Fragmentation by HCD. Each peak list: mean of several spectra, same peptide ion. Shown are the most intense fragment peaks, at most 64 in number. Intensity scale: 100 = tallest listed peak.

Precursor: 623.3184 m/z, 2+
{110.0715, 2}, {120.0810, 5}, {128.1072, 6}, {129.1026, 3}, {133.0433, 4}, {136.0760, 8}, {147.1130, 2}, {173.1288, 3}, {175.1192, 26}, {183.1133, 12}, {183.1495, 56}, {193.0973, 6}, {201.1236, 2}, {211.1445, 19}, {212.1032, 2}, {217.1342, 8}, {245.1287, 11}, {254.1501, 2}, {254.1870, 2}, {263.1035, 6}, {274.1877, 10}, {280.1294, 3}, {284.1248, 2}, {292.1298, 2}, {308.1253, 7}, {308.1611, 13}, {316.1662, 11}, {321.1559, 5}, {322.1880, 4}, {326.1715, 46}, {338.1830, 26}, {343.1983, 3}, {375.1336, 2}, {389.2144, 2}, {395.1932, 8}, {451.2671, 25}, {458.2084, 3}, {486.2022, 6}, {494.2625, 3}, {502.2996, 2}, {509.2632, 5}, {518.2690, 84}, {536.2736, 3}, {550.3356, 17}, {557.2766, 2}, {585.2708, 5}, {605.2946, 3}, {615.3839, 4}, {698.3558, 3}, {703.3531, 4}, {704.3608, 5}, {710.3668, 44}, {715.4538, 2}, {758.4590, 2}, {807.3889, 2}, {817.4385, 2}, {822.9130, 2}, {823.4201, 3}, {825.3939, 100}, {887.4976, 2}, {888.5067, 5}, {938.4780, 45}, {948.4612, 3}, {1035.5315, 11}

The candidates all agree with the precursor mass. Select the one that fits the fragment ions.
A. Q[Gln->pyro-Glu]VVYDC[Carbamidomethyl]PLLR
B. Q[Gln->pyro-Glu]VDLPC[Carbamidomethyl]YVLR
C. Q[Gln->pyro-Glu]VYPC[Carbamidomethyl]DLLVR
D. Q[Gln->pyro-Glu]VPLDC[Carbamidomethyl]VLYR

Candidate D, Q[Gln->pyro-Glu]VPLDC[Carbamidomethyl]VLYR. Matched fragment ions of the b and y series: 3 for A, 7 for B, 5 for C and 11 for D.

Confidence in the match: 99%
Peaks accounted for: 133.0433 -> Imm-C(cam), 136.0760 -> Imm-Y, 175.1192 -> y1, 183.1133 -> a2, 183.1495 -> int. PL-CO, 193.0973 -> b2-H2O, 211.1445 -> int. PL, 308.1611 -> b3, 321.1559 -> y2-NH3, 326.1715 -> int. PLD, 338.1830 -> y2, 375.1336 -> int. DC[Carbamidomethyl]V, 451.2671 -> y3, 486.2022 -> int. PLDC[Carbamidomethyl], 509.2632 -> y8-H2O^2, 518.2690 -> y8^2, 536.2736 -> b5, 550.3356 -> y4, 585.2708 -> int. PLDC[Carbamidomethyl]V, 698.3558 -> int. PLDC[Carbamidomethyl]VL, 710.3668 -> y5, 807.3889 -> y6-H2O, 825.3939 -> y6, 938.4780 -> y7, 1035.5315 -> y8